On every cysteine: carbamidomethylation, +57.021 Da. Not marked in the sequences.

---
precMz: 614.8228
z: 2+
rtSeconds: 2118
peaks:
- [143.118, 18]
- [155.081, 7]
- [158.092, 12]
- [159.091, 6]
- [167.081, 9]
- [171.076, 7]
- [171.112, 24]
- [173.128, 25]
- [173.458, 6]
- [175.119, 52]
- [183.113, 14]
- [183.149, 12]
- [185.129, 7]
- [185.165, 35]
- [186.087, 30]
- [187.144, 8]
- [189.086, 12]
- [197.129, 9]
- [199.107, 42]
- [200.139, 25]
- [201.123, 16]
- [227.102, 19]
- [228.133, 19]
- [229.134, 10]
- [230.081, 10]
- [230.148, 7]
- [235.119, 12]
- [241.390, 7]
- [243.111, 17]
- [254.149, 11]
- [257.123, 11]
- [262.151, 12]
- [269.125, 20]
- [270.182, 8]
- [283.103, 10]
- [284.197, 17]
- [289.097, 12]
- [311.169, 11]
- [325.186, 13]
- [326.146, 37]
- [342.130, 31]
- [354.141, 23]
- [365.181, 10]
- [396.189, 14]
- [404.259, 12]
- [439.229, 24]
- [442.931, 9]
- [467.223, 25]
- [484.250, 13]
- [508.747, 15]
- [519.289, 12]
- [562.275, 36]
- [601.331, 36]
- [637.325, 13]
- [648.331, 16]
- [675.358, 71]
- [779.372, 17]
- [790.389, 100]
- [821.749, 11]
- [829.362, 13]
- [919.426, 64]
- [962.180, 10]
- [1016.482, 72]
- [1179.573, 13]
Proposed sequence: LVPEDICQVR
Confidence in the match: 99%
Modifications: only the fixed ones
Elemental formula: C52H89N15O17S
Mass error: +2.3 ppm
Matched intensity: 37%
Bond coverage: 6 of 9
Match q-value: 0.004
Protein: Fimbrin (MMYC01_207740, A0A175VW66)
Protein positions: 621-630
Organism: Madurella mycetomatis
Cleavage: one end was not made by the enzyme
Order taken from the database: L1-V2, C7-V9
Explained peaks: 158.09 -> y1-NH3, 175.12 -> y1, 185.17 -> a2, 342.13 -> internal PED, 508.75 -> y8^2, 562.28 -> y4, 675.36 -> y5, 790.39 -> y6, 919.43 -> y7, 1016.48 -> y8

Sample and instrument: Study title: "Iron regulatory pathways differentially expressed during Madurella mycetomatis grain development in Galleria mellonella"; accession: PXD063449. Derived from Madurella mycetomatis. Conditions of this sample: strain: MM55; material: mycelia; treatment: iron limitation; time: 7 days; medium: iron-deplete yeast nitrogen base with glucose and glutamine, pH 6.5; extract: SDS lysate, FASP tryptic digest. The proteins had been digested by trypsin. Measured on Q Exactive (HCD).